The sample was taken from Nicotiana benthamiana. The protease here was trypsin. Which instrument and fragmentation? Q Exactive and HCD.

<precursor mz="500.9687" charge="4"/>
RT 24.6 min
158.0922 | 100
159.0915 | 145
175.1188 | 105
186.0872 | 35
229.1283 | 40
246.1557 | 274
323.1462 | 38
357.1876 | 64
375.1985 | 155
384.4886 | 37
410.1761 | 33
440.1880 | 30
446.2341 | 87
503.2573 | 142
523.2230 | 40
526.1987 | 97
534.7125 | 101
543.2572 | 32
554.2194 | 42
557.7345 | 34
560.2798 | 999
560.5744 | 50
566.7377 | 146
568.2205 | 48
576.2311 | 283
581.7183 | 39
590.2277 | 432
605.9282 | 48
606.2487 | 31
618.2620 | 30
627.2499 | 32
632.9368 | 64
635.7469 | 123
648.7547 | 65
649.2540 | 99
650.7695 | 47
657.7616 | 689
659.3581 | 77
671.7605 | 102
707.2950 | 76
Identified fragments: no assignments
Assignment: none found
Observed mass: 1999.846 Da